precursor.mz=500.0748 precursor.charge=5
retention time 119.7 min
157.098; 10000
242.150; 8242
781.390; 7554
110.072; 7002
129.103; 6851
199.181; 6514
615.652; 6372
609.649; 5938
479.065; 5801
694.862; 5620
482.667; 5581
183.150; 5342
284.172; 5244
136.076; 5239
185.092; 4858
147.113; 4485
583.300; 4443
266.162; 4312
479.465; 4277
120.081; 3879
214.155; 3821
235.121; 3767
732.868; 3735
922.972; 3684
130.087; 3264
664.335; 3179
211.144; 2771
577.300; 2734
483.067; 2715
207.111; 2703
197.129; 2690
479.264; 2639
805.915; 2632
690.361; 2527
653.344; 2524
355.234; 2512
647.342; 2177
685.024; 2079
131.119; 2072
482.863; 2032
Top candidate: SPLLQLPHIEEDNLRRVSN(deam)HK 70%; else SPLLQLPHIEEDN(deam)LRRVSNHK 15%
Too few site-determining ions to place the modification firmly.
From protein: Translocation protein SEC63 homolog (SEC63, Q9UGP8)
Protein positions: 382-402
Taxon: Homo sapiens
Measured neutral mass: 2495.338 Da
Annotated peaks (top candidate):
  157.098 a2
  110.072 imm H
  129.103 y1-H2O
  615.652 y15³⁺
  482.667 y20⁵⁺
  284.172 y2
  185.092 b2
  147.113 y1
  583.300 y14³⁺
  266.162 y2-H2O
  922.972 y15²⁺
  130.087 y1-NH3
  483.067 y20⁵⁺ iso2
  805.915 y13²⁺
  653.344 y16³⁺
  355.234 internal LLQ
  482.863 y20⁵⁺ iso1

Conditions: The material is from Homo sapiens. The sample: method: Q Exactive, LC-MS/MS. The proteins were cleaved with trypsin. Precursor fragmentation: HCD.